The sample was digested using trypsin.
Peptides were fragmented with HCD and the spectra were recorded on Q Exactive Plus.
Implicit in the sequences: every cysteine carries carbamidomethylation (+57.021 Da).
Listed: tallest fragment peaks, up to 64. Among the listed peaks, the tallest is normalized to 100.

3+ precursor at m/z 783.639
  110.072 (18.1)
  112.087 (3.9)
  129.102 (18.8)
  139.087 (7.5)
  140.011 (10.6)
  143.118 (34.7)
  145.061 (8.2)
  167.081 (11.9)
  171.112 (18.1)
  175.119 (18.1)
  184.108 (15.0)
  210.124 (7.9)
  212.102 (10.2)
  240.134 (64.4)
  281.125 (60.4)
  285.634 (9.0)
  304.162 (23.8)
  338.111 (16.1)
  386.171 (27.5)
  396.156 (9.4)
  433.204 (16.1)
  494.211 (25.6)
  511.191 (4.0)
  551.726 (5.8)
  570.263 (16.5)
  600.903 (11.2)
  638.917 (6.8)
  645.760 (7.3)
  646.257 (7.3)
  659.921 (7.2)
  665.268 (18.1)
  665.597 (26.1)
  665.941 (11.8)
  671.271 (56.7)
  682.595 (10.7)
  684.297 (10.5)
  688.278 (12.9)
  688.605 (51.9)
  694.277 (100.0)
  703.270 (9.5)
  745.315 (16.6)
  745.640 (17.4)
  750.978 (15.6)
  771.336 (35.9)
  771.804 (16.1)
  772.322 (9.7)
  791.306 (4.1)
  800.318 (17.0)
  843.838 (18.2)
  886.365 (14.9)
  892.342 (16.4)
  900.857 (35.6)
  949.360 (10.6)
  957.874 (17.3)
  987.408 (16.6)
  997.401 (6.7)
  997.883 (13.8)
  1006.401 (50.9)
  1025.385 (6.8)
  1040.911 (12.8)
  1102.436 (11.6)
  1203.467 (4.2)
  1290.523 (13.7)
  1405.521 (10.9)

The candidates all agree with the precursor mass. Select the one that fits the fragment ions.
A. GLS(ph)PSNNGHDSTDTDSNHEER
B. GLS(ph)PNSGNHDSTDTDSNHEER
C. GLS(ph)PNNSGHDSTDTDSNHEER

GLS(ph)PNNSGHDSTDTDSNHEER, listed as C. Matched b and y ion counts: 24 for A, 24 for B and 26 for C.

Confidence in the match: 0.99
Peaks accounted for: 110.072 is H immonium | 112.087 is R-NH3 immonium | 143.118 is a2 | 145.061 is internal SG | 171.112 is b2 | 175.119 is y1 | 184.108 is internal PN-CO | 212.102 is internal PN | 240.134 is b3-H3PO4 | 285.634 is y4^2+ | 304.162 is y2 | 338.111 is b3 | 386.171 is y6^2+ | 433.204 is y3 | 494.211 is y8^2+ | 551.726 is y9^2+ | 570.263 is y4 | 645.760 is y11^2+ | 646.257 is y11^2+ isotope | 671.271 is y18^3+ | 684.297 is y5 | 694.277 is y12-H2O^2+ | 703.270 is y12^2+ | 750.978 is precursor-H3PO4^3+ | 771.336 is y6 | 771.804 is y13^2+ | 791.306 is y14-H2O^2+ | 800.318 is y14^2+ | 843.838 is y15^2+ | 886.365 is y7 | 892.342 is y16-NH3^2+ | 900.857 is y16^2+ | 949.360 is y17-NH3^2+ | 957.874 is y17^2+ | 987.408 is y8 | 997.401 is y18-H2O^2+ | 997.883 is y18-NH3^2+ | 1006.401 is y18^2+ | 1040.911 is y19-H3PO4^2+ | 1102.436 is y9 | 1203.467 is y10 | 1290.523 is y11 | 1405.521 is y12